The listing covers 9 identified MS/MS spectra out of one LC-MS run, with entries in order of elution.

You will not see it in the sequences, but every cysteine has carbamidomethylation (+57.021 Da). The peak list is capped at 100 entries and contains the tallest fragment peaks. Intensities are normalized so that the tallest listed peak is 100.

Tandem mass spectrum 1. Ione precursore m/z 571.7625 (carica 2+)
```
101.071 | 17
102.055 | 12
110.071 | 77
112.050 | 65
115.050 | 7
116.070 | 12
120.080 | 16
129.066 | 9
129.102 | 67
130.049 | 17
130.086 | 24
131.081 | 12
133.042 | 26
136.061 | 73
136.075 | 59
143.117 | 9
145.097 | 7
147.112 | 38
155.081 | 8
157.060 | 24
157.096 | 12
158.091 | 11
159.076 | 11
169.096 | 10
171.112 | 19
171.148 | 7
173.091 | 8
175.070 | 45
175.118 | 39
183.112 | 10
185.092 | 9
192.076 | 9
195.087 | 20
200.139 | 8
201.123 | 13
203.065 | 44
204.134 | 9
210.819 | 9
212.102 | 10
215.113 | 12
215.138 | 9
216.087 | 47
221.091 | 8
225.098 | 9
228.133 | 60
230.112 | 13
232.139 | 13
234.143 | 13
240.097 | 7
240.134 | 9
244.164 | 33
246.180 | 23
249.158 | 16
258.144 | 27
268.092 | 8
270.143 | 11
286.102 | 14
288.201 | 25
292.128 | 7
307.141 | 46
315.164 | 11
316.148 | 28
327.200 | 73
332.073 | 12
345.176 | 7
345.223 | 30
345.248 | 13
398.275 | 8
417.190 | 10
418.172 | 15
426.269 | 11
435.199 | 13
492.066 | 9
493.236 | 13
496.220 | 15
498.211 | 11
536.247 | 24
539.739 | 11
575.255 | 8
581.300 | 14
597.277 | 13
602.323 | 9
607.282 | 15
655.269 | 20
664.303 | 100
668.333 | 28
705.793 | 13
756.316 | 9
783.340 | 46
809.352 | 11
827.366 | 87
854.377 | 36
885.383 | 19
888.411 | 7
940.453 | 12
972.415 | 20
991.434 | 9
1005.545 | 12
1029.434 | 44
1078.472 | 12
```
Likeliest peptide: IGSGCSSYVGR
Match confidence: fairly confident, 90%
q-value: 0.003 | Protein: Metalloendopeptidase (LOC116306207, A0A6P8J3F8) | Order taken from the database: S7-V9
Fragment annotation: 136.075 = imm(Y); 1029.434 = y_10; 175.118 = y_1; 668.333 = y_6; 258.144 = b_3; 133.042 = imm(C(cam)); 972.415 = y_9; 171.112 = b_2; 885.383 = y_8; 581.300 = y_5; 232.139 = y_2; 215.113 = y_2-NH3; 158.091 = y_1-NH3; 315.164 = b_4; 143.117 = a_2; 240.134 = b_3-H2O

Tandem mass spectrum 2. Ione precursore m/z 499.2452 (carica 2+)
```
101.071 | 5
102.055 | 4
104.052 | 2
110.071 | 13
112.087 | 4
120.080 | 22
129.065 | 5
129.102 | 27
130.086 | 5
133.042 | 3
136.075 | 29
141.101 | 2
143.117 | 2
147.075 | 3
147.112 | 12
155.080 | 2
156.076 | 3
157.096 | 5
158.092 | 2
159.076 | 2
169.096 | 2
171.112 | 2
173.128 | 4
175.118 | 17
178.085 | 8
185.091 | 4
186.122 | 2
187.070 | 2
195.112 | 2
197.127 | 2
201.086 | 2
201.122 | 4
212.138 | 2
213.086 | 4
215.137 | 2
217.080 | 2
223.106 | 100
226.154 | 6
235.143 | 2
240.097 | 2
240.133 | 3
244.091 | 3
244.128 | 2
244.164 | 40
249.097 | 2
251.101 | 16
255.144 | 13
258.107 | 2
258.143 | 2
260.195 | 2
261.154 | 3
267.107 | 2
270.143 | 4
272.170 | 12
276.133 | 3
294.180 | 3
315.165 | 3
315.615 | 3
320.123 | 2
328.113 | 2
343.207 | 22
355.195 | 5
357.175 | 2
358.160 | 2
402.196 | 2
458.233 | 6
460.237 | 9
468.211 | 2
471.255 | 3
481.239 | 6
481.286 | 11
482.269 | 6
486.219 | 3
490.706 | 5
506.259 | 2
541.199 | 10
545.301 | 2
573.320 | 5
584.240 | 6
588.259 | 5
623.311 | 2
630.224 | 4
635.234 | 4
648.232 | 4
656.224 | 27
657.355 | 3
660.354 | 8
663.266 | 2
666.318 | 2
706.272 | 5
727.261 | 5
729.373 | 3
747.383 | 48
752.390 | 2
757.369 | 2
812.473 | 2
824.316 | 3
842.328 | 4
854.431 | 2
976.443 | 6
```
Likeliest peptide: SYSSISEPK
Match confidence: confident, 99%
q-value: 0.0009 | Protein: Uncharacterized protein LOC116305672 (LOC116305672, A0A6P8IWP5) | Order taken from the database: S1-Y2, S6-E7
Fragment annotation: 223.106 = a_2; 747.383 = y_7; 244.164 = y_2; 136.075 = imm(Y); 129.102 = y_1-H2O; 251.101 = b_2; 147.112 = y_1; 460.237 = y_4; 660.354 = y_6; 226.154 = y_2-H2O; 573.320 = y_5; 355.195 = y_3-H2O; 130.086 = y_1-NH3; 102.055 = imm(E); 173.128 = internal-SI-CO; 201.122 = internal-SI; 729.373 = y_7-H2O; 217.080 = internal-SE; 320.123 = b_3-H2O

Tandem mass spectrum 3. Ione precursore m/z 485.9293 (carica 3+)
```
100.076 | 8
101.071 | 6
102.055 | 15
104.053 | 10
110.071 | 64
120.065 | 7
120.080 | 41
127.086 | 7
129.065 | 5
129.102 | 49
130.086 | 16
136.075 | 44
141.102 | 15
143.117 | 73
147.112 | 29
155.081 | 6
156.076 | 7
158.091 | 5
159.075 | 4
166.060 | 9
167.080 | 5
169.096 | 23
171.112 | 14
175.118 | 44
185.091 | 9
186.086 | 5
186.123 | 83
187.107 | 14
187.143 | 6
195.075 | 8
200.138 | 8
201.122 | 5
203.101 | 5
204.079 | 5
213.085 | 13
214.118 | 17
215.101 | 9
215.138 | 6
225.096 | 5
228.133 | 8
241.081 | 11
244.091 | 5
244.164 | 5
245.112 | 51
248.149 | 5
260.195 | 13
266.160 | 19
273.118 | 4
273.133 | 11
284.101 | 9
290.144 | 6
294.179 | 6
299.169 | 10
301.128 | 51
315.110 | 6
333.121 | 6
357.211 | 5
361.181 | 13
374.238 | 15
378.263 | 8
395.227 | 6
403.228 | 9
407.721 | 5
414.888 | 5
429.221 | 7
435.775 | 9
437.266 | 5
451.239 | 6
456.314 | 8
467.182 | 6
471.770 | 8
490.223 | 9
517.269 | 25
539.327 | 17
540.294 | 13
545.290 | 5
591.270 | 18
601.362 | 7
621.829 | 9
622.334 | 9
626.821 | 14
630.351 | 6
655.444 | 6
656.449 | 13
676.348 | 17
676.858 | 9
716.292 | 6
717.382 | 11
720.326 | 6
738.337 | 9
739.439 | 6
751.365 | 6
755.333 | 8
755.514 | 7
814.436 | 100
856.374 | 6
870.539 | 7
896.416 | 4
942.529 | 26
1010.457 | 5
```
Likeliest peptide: NVYHKPSINLDR
Match confidence: confident, 99%
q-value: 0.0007 | Protein: Large ribosomal subunit protein uL15 (LOC116293850, A0A6P8HX90) | Order taken from the database: N1-V2
Fragment annotation: 814.436 = y_7; 186.123 = a_2; 110.071 = imm(H); 136.075 = imm(Y); 175.118 = y_1; 942.529 = y_8; 517.269 = y_4; 214.118 = b_2; 540.294 = y_9^2; 717.382 = y_6; 622.334 = y_10^2 13C; 403.228 = y_3; 621.829 = y_10^2; 471.770 = y_8^2; 429.221 = internal-YHK; 290.144 = y_2; 630.351 = y_5; 158.091 = y_1-NH3; 407.721 = y_7^2; 414.888 = y_10^3; 273.118 = y_2-NH3

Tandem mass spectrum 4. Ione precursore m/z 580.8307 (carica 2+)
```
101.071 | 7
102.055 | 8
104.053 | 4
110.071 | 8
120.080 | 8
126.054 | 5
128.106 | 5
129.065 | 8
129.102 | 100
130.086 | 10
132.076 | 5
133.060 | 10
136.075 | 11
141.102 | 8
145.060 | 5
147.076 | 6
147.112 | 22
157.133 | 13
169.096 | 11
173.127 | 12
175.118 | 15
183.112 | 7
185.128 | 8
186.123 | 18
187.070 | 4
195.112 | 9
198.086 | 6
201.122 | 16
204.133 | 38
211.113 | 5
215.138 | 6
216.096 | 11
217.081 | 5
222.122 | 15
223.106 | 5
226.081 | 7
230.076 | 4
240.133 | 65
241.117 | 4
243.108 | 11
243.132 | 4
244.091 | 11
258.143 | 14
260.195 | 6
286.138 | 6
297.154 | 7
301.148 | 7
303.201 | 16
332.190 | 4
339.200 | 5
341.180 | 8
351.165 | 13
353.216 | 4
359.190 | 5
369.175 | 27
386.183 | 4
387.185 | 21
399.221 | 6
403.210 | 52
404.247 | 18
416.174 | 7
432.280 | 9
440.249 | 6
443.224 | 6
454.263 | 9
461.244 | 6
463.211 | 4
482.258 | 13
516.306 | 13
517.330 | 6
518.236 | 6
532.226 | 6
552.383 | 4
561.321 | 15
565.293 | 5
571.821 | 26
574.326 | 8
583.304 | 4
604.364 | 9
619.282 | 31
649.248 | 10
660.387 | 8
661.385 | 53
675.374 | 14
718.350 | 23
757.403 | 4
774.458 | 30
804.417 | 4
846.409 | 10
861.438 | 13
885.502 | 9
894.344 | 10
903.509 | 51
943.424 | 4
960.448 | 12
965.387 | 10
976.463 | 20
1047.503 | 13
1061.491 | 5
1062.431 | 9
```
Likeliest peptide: EKELGSLTVGK
Match confidence: confident, 99%
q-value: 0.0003 | Order taken from the database: none
Fragment annotation: 129.102 = y_1-H2O; 240.133 = b_2-H2O; 661.385 = y_7; 903.509 = y_9; 204.133 = y_2; 369.175 = b_3-H2O; 571.821 = precursor-H2O^2; 147.112 = y_1; 387.185 = b_3; 404.247 = y_4; 186.123 = y_2-H2O; 303.201 = y_3; 258.143 = b_2; 516.306 = y_10^2; 482.258 = b_4-H2O; 130.086 = y_1-NH3; 604.364 = y_6; 885.502 = y_9-H2O; 102.055 = a_1; 517.330 = y_5; 359.190 = a_3; 241.117 = b_2-NH3; 757.403 = b_7

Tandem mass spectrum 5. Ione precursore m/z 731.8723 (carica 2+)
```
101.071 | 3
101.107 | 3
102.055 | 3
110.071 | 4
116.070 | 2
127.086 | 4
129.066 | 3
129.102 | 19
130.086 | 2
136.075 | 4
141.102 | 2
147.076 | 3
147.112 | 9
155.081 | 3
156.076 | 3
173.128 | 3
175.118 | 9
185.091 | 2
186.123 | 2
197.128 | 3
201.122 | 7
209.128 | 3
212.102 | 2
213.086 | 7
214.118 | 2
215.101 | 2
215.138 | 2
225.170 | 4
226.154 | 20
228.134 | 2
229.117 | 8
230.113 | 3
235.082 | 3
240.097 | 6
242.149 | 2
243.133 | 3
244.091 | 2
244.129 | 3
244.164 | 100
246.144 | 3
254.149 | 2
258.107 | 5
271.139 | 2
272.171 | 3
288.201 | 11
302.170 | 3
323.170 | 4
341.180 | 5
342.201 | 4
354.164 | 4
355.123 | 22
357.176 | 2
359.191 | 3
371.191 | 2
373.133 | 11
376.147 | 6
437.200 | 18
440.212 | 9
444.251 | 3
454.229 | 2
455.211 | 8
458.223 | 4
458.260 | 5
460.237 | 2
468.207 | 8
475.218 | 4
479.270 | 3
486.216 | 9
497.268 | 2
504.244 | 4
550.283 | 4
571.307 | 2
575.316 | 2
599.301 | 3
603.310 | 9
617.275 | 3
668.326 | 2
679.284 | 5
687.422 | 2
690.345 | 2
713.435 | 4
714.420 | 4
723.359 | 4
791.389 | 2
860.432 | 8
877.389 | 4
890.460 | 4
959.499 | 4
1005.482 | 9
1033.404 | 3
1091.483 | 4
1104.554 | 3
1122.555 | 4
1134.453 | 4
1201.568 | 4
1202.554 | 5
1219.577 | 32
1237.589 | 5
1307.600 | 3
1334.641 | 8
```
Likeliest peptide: KPDYVSTVDVDPK
Match confidence: confident, 99%
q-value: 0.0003 | Protein: Methanethiol oxidase (LOC116301526, A0A6P8IIG1) | Order taken from the database: none
Fragment annotation: 244.164 = y_2; 1219.577 = b_11; 226.154 = b_2; 129.102 = y_1-H2O; 603.310 = b_5; 1005.482 = b_9; 147.112 = y_1; 1334.641 = y_12; 860.432 = y_8; 201.122 = internal-TV; 213.086 = internal-PD; 376.147 = internal-PDY; 341.180 = b_3; 458.260 = y_4; 1202.554 = b_11-NH3; 1237.589 = y_11; 323.170 = b_3-H2O; 1201.568 = b_11-H2O; 890.460 = b_8; 1122.555 = y_10; 136.075 = imm(Y); 959.499 = y_9; 475.218 = internal-PDYV; 723.359 = precursor-NH3^2; 504.244 = b_4; 359.191 = y_3; 101.107 = a_1; 1104.554 = b_10; 209.128 = b_2-NH3; 173.128 = internal-TV-CO; 690.345 = b_6; 185.091 = internal-PD-CO; 791.389 = b_7; 575.316 = a_5; 130.086 = y_1-NH3; 215.101 = internal-VD

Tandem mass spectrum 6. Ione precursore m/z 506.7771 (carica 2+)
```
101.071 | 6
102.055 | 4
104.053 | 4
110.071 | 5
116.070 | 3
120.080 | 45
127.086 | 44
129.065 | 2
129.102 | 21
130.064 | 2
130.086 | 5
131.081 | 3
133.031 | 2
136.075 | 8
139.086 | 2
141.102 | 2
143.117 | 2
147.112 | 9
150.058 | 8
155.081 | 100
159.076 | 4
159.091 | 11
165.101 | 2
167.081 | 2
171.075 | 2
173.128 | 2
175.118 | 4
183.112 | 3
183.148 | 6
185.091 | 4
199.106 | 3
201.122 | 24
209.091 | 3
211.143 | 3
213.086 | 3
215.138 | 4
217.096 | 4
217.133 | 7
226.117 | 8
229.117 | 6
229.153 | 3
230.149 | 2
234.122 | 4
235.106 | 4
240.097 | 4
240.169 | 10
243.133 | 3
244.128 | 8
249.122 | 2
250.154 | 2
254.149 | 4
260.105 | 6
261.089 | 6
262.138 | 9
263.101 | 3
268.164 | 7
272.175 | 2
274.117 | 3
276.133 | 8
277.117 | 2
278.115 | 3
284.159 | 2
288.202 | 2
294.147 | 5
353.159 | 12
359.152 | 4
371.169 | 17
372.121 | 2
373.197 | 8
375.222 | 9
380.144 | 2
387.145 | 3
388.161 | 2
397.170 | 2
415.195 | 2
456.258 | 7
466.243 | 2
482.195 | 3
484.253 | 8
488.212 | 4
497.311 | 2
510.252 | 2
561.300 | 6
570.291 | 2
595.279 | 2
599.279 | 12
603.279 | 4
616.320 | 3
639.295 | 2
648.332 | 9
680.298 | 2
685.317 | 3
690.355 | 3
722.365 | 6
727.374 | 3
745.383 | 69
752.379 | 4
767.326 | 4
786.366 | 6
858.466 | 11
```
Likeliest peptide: GPLPSWIDK
Match confidence: confident, 99%
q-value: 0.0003 | Protein: Uncharacterized protein LOC116306425 isoform X1 (LOC116306425, A0A6P8IYU9) | Order taken from the database: G1-P2
Fragment annotation: 155.081 = b_2; 745.383 = y_6; 127.086 = a_2; 201.122 = internal-ID-CO; 129.102 = y_1-H2O; 371.169 = internal-PSW; 353.159 = internal-PSW-H2O; 599.279 = internal-PSWID; 858.466 = y_7; 159.091 = imm(W); 240.169 = a_3; 648.332 = y_5; 375.222 = y_3; 147.112 = y_1; 262.138 = y_2; 484.253 = internal-LPSW; 244.128 = y_2-H2O; 373.197 = y_6^2; 268.164 = b_3; 561.300 = y_4; 183.148 = internal-PL-CO; 229.117 = internal-ID; 130.086 = y_1-NH3; 185.091 = internal-PS; 274.117 = internal-SW; 727.374 = y_6-H2O; 211.143 = internal-PL; 250.154 = b_3-H2O; 167.081 = internal-PS-H2O; 415.195 = internal-WID

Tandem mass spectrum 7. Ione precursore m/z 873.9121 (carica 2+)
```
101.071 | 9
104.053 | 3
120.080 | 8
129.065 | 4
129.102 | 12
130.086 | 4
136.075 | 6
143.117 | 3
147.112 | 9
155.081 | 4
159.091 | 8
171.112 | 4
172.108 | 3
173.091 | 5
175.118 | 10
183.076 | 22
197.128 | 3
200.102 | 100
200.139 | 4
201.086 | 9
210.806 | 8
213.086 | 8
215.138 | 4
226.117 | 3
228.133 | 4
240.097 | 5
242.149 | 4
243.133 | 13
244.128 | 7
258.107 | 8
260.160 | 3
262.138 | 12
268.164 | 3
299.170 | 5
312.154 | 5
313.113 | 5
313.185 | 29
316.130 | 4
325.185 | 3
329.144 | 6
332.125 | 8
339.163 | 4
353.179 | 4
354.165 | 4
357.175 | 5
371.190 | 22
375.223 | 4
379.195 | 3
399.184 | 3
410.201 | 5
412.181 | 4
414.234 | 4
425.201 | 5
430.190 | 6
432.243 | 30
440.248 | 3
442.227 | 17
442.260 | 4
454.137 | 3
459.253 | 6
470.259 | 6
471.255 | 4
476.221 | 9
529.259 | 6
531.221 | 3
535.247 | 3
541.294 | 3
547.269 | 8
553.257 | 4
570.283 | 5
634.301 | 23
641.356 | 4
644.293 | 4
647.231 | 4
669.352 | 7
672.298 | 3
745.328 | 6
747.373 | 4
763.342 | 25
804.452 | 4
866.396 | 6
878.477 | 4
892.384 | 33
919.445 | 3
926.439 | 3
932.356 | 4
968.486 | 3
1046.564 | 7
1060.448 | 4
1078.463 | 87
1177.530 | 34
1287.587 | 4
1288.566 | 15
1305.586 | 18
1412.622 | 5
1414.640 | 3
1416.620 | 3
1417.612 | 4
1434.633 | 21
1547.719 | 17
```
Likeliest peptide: AQLEQVWEESDGLDK
Match confidence: confident, 99%
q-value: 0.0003 | Protein: Nucleobindin-2-like (LOC116300255, A0A6P8IEY0) | Order taken from the database: A1-Q2
Fragment annotation: 200.102 = b_2; 1078.463 = y_9; 1177.530 = y_10; 892.384 = y_8; 432.243 = y_4; 313.185 = b_3; 763.342 = y_7; 634.301 = y_6; 371.190 = internal-QLE; 183.076 = b_2-NH3; 1434.633 = y_12; 1305.586 = y_11; 442.227 = b_4; 1547.719 = y_13; 1288.566 = y_11-NH3; 243.133 = internal-LE; 262.138 = y_2; 129.102 = y_1-H2O; 101.071 = imm(Q); 147.112 = y_1; 159.091 = imm(W); 258.107 = internal-EQ; 547.269 = y_5; 669.352 = b_6; 244.128 = y_2-H2O; 470.259 = internal-LEQV; 745.328 = y_7-H2O; 529.259 = y_5-H2O; 425.201 = b_4-NH3; 570.283 = b_5; 357.175 = internal-EQV; 240.097 = internal-EQ-H2O; 228.133 = internal-QV; 1417.612 = y_12-NH3; 215.138 = internal-LE-CO; 644.293 = y_11-H2O^2; 130.086 = y_1-NH3; 553.257 = b_5-NH3; 641.356 = a_6; 1060.448 = y_9-H2O; 200.139 = internal-QV-CO; 242.149 = internal-QL; 353.179 = internal-QLE-H2O; 171.112 = internal-GL; 414.234 = y_4-H2O; 339.163 = internal-EQV-H2O; 375.223 = y_3; 1287.587 = y_11-H2O; 316.130 = internal-WE; 1416.620 = y_12-H2O; 531.221 = y_9-NH3^2; 172.108 = a_2; 143.117 = internal-GL-CO

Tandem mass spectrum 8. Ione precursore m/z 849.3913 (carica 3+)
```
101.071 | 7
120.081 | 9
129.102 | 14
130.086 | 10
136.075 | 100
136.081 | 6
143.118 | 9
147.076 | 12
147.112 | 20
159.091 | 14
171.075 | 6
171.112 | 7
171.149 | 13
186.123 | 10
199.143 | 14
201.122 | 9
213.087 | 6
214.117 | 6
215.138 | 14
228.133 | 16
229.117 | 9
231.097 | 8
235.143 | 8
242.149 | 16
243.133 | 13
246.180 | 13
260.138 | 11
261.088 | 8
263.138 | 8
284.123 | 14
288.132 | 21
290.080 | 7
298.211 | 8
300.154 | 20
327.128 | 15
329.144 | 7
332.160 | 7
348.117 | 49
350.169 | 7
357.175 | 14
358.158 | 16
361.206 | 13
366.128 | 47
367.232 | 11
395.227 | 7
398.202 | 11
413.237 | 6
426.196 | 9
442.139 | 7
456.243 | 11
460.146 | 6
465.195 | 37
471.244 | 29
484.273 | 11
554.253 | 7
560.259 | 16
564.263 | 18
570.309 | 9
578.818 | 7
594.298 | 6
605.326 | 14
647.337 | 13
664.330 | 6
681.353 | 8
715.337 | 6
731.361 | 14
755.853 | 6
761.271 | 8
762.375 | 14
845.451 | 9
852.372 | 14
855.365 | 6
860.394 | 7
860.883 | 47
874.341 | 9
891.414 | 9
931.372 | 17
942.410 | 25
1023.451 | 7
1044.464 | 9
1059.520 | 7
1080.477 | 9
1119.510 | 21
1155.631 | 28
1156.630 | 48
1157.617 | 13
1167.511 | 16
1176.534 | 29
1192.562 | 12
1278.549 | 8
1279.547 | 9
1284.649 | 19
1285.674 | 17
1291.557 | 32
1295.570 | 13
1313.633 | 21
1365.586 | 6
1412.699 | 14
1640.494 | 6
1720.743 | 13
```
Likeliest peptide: DSYVVVYPDNVQSGYEHNFWK
Match confidence: confident, 99%
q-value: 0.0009 | Protein: Metalloendopeptidase (LOC116305174, A0A6P8IUE1) | Order taken from the database: D1-Y3, P8-V11, N18-W20
Fragment annotation: 136.075 = imm(Y); 348.117 = b_3-H2O; 860.883 = y_14^2; 366.128 = b_3; 465.195 = b_4; 942.410 = y_15^2; 147.112 = y_1; 564.263 = b_5; 1167.511 = y_9; 327.128 = internal-PDN; 852.372 = y_14-NH3^2; 129.102 = y_1-H2O; 159.091 = imm(W); 731.361 = y_5; 1295.570 = y_10; 1720.743 = y_14; 130.086 = y_1-NH3; 426.196 = internal-PDNV; 1080.477 = y_8; 120.081 = imm(F); 1279.547 = y_10-NH3 13C; 298.211 = internal-VVV; 1278.549 = y_10-NH3; 332.160 = internal-SYV-H2O; 1023.451 = y_7; 860.394 = y_6; 101.071 = imm(Q); 329.144 = internal-DNV; 350.169 = internal-SYV; 554.253 = internal-PDNVQ; 594.298 = y_4

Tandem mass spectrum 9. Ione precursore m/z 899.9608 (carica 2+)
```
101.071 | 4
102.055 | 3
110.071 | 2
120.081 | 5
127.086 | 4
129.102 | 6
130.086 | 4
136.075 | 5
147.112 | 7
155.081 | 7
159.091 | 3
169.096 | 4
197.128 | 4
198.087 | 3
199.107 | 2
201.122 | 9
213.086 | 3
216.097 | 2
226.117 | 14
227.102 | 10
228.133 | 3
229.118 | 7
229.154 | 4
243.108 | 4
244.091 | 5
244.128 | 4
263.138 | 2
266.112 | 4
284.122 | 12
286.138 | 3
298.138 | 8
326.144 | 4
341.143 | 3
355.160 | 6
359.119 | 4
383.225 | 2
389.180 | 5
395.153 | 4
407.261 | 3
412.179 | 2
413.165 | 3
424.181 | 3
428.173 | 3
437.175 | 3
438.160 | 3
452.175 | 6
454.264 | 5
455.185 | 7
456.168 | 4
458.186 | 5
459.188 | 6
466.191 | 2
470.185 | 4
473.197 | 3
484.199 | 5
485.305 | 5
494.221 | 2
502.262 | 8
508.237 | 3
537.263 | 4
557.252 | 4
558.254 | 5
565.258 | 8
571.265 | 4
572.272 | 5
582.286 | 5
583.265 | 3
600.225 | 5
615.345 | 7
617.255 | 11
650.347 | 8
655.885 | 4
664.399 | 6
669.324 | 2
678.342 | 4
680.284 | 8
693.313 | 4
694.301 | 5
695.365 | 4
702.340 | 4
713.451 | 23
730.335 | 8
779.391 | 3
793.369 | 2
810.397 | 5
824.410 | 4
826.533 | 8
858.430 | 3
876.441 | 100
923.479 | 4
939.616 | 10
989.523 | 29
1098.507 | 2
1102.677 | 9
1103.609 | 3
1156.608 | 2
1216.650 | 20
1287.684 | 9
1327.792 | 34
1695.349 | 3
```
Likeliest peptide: VEGPEANLIPENEFIK
Match confidence: confident, 99%
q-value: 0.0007 | Protein: Splicing factor 3A subunit 1 (LOC116294800, A0A6P8HPL6) | Order taken from the database: V1-E2, P4-E5, N7-L8, N12-E13, F14-I15
Fragment annotation: 876.441 = y_7; 989.523 = y_8; 1216.650 = y_10; 284.122 = internal-EGP; 617.255 = internal-PENEF; 1287.684 = y_11; 201.122 = a_2; 298.138 = internal-PEA; 680.284 = b_7-NH3; 565.258 = b_6-H2O; 650.347 = y_5; 730.335 = internal-PENEFI; 229.118 = b_2; 147.112 = y_1; 129.102 = y_1-H2O; 355.160 = internal-GPEA; 120.081 = imm(F); 810.397 = b_8; 923.479 = b_9; 266.112 = internal-EGP-H2O; 130.086 = y_1-NH3; 470.185 = internal-PENE; 341.143 = internal-PEN; 413.165 = internal-EGPE; 583.265 = b_6; 858.430 = y_7-H2O; 286.138 = b_3; 779.391 = y_6; 407.261 = y_3; 102.055 = imm(E); 412.179 = internal-PEAN; 494.221 = b_5-H2O; 793.369 = b_8-NH3

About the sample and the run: The specimen is from Actinia fragacea. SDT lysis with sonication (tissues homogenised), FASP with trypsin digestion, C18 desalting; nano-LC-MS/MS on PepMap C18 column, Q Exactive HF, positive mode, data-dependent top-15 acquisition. Recorded for this sample: extract: SDT buffer protein extract, trypsin digest. Proteolysis was carried out with trypsin. Instrument = Q Exactive HF.